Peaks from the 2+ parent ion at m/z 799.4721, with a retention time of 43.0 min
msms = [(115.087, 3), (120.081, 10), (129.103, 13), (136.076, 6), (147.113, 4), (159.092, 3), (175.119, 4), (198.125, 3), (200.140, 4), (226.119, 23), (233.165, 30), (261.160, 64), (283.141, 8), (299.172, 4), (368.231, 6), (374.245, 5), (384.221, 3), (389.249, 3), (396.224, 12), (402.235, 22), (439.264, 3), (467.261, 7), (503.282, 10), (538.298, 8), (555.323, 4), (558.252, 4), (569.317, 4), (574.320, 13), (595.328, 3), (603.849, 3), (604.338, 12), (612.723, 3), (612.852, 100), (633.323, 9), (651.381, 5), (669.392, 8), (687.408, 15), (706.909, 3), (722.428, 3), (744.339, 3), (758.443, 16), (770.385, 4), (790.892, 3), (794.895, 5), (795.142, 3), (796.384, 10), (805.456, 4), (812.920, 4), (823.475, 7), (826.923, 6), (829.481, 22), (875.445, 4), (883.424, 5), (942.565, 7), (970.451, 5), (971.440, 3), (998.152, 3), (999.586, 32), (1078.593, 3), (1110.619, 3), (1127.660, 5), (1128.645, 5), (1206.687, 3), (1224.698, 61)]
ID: FLIPQGLAALATPSAK, confident
Modifications: none
Elemental formula: C75H124N18O20
Calculated monoisotopic mass: 1596.9239 Da
Precursor mass error: +3.6 ppm
Cleavages seen: 11 of 15
Neutral mass: 1596.930 Da
Stretches of unproven order: F1-L2, P4-Q5, P13-A15
Ions assigned: 120.081 [F immonium]; 129.103 [y(1)-H2O]; 147.113 [y(1)]; 198.125 [int(PQ-CO)]; 200.140 [y(2)-H2O]; 226.119 [int(PQ)]; 233.165 [a(2)]; 261.160 [b(2)]; 283.141 [int(PQG)]; 299.172 [int(QGL)]; 374.245 [b(3)]; 384.221 [y(4)-H2O]; 396.224 [int(IPQG)]; 402.235 [y(4)]; 467.261 [int(PQGLA)]; 503.282 [y(5)]; 538.298 [int(PQGLAA)]; 555.323 [y(12)-H2O 2+]; 574.320 [y(6)]; 603.849 [y(13)-H2O 2+]; 604.338 [y(13)-NH3 2+]; 612.852 [y(13) 2+]; 669.392 [y(14) 2+]; 687.408 [y(7)]; 758.443 [y(8)]; 823.475 [b(8)-NH3]; 829.481 [y(9)]; 942.565 [y(10)]; 999.586 [y(11)]; 1110.619 [y(12)-NH3]; 1206.687 [y(13)-H2O]; 1224.698 [y(13)]

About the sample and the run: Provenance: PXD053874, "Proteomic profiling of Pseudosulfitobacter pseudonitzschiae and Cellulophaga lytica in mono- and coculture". Species listed for the study: Cellulophaga lytica and Pseudosulfitobacter pseudonitzschiae. Recorded for this sample: material: cells from agar colonies; medium: RMAR agar (1.2% agar). Digest: trypsin. Peptides were fragmented with HCD and the spectra were recorded on Orbitrap Exploris 480.